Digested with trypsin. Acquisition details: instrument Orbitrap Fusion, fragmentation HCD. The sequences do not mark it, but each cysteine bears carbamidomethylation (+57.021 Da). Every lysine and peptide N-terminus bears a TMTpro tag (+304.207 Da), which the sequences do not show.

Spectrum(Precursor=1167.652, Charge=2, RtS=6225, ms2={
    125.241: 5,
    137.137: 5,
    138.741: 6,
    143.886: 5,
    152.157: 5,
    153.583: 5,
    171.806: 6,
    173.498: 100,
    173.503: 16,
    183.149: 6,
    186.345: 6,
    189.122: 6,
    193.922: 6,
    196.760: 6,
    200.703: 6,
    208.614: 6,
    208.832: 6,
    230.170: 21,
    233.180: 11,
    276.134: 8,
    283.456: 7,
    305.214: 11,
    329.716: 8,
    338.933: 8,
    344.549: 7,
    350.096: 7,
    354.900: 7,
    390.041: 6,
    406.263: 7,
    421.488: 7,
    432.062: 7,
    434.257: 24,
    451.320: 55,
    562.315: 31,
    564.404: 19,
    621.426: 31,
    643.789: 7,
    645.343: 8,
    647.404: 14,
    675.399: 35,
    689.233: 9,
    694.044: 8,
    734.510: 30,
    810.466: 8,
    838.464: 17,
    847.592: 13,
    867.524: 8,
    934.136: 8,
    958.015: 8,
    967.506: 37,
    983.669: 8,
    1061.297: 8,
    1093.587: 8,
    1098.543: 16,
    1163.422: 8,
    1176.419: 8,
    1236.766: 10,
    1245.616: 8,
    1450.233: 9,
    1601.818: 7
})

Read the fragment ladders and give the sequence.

The precursor at m/z 1167.652 with charge 2+ has a neutral mass of 2333.289 Da.

y ladder (C-terminus first), start = water + proton (19.018):
y1 451.320: +432.302 = K(+304.21)
y2 564.404: +113.084 = L/I
y3 621.426: +57.022 = G
y4 734.510: +113.084 = L/I
y5 847.592: +113.082 = L/I
y ion 1236.766: +389.174 = a stretch of undetermined residues
Interval from the last y ion to the full peptide (MH+): 1097.53 = a stretch of undetermined residues

Reading the b ions from the N-terminus, with a proton (1.007) as the start:
b1 434.257: +433.250 = E with the terminal +304.21
b2 562.315: +128.058 = Q
b3 675.399: +113.084 = L/I
b4 838.464: +163.065 = Y
b5 967.506: +129.042 = E
b6 1098.543: +131.037 = M
b7 1245.616: +147.073 = F

The complement of y 847.592 lies 242.10 from b 1245.616: maybe N + Q; order not shown

Partial sequence: EQLYEMF[242.10 Da]LLGLK. L is written for L/I.

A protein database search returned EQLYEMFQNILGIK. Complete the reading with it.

QN weighs 242.102, for the gap of 242.10.
Whole peptide: calculated 2333.295 Da, measured 2333.289.

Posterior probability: 99%
Annotated peaks: y1 +K (451.320) | y2 +I (564.404) | y3 +G (621.426) | y4 +L (734.510) | y5 +I (847.592) | y8 +FQN (1236.766) | b1 +E (434.257) | b2 +Q (562.315) | b3 +L (675.399) | b4 +Y (838.464) | b5 +E (967.506) | b6 +M (1098.543) | b7 +F (1245.616) | a1 (406.263) | a3 (647.404) | a4 (810.466) | internal FQ (276.134) | cleaved tag (305.214)